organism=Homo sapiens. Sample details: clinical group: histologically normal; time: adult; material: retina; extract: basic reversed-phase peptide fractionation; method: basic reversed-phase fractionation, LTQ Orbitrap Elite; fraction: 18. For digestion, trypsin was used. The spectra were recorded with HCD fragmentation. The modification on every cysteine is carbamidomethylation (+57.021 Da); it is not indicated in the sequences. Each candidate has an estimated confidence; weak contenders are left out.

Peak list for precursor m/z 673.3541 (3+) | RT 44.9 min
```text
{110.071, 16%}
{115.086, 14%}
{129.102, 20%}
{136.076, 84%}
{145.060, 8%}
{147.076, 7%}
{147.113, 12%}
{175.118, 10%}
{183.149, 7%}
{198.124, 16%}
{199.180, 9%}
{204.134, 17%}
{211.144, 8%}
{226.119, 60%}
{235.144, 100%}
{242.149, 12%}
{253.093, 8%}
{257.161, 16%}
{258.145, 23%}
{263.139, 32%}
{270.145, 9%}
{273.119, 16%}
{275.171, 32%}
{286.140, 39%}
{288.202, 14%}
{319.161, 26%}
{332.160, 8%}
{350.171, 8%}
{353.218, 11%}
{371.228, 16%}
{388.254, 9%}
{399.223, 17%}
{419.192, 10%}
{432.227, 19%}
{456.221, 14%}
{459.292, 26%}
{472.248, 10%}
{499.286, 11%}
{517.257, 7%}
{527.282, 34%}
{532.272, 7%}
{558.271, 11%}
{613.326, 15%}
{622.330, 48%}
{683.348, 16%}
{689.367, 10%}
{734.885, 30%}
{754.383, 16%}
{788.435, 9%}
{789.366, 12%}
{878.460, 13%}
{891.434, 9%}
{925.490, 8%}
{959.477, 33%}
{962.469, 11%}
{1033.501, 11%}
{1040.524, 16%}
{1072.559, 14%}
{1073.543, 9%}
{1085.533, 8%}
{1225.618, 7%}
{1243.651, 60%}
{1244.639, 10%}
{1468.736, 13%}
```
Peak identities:
- y1 +K, 147.113
- y2 +G, 204.134
- y3 +N(+0.98), 319.161
- y4 +H, 456.221
- y7 +GAV, 683.348
- y8 +A, 754.383
- y9 +H, 891.434
- y11 2+ +AA, 517.257
- y13 +PL, 1243.651
- y13 2+, 622.330
- y15 2+ +PQ, 734.885
- y18 2+ +SSL, 878.460
- b2 +YV, 263.139
- b3 +S, 350.171
- y1-H2O, 129.102
- b3-H2O, 332.160
- b4-H2O, 419.192
- b5-H2O, 532.272
- a2, 235.144
- internal LP-CO, 183.149
- internal PQ-CO, 198.124
- internal LP, 211.144
- internal PQ, 226.119
- internal HN(+0.98), 253.093
- internal PLAA, 353.218
- imm(H), 110.071
- imm(Y), 136.076
Assignment: YVSSLPQPLAAHAGAVHN(+0.98)GK
Assignment confidence: 99%
Mods: deamidation on N18; Theoretical neutral mass: 2017.0381 Da; Error: +1.2 ppm; Intensity explained: 55%; Bond coverage: 12 of 19; From protein: Kelch-like protein 14 (KLHL14, Q9P2G3); Observed mass: 2017.040 Da; Stretches of unproven order: Y1-V2, S4-L5, P6-Q7, P8-L9, G14-V16